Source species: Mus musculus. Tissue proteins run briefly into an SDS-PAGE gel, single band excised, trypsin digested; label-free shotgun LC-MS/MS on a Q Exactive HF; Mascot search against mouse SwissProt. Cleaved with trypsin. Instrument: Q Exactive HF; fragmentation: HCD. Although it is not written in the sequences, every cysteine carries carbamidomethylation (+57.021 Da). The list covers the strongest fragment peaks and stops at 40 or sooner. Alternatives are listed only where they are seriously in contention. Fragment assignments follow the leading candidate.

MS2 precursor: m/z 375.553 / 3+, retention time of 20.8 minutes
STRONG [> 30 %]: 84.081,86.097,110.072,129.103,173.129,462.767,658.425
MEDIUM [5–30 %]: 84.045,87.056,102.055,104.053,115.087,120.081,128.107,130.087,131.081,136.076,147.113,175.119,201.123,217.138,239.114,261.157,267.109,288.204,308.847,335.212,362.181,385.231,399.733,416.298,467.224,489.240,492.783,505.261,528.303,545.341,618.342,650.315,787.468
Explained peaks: y1 at 175.119 | y2 at 288.204 | y3 at 416.298 | y4 at 545.341 | y5 at 658.425 | y6 at 787.468 | y7++ at 462.767 | y7+++ at 308.847 | b2 at 201.123 | b4 at 467.224 | y6-H2O++ at 385.231 | a2 at 173.129 | internal HE-CO at 239.114 | internal HE at 267.109 | immonium E-H2O at 84.045 | immonium K-NH3 at 84.081 | immonium L/I at 86.097 | immonium E at 102.055 | immonium H at 110.072
Likeliest peptide: SIHELEKIR
P(correct): 99%
Modified residues: none; Molecular formula: C49H85N15O15; Matched intensity: 67%; Bonds covered: 7 of 8; Protein: Myosin-7 (Myh7, Q91Z83); Position in protein: 1522-1530; Neutral mass: 1123.637 Da